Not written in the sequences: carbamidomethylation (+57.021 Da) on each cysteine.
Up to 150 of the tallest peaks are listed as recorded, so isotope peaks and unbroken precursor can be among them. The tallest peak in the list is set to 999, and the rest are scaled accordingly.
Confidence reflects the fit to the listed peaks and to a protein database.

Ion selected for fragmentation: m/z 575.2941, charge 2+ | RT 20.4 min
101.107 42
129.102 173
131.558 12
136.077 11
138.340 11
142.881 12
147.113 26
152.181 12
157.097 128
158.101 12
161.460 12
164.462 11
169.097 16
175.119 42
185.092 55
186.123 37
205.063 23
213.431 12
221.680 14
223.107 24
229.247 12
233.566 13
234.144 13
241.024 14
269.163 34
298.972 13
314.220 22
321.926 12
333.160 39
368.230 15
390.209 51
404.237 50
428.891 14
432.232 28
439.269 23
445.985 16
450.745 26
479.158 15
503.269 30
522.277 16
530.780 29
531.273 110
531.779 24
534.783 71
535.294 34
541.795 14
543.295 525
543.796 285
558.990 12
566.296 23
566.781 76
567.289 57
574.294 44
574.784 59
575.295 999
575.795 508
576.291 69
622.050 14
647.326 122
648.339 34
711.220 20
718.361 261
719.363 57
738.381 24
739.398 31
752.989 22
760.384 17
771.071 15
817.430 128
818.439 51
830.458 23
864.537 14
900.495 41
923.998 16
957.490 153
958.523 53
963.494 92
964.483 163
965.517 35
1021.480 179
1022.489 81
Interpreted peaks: 175.119 [y1+], 390.209 [y3+], 647.326 [y5+], 718.361 [y6+], 817.430 [y7+], 964.483 [y8+], 1021.480 [y9+], 186.123 [b2+], 333.160 [b3+], 432.232 [b4+], 503.269 [b5+], 760.384 [b7+], 957.490 [y9-CH4SO+], 169.097 [b2-NH3+], 269.163 [b3-CH4SO+], 368.230 [b4-CH4SO+], 439.269 [b5-CH4SO+], 101.107 [a1+], 543.295 [prec-CH4SO++], 566.296 [prec-H2O++], 566.781 [prec-NH3++], 575.295 [prec++], 543.796 [prec-CH4SO++ isotope], 575.795 [prec++ isotope], 719.363 [y6+ isotope], 818.439 [y7+ isotope], 1022.489 [y9+ isotope]
Candidate: KGM[Oxidation]VAAWSQR
Match confidence: 0.99
PTMs: oxidation on M3
Error: -2.1 ppm
Bonds covered: 7 of 9
Species: Homo sapiens
Stretches of unproven order: A6-W7, S8-Q9

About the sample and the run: The specimen is from Homo sapiens. Proteins were proteolysed with trypsin. Precursors were fragmented using HCD.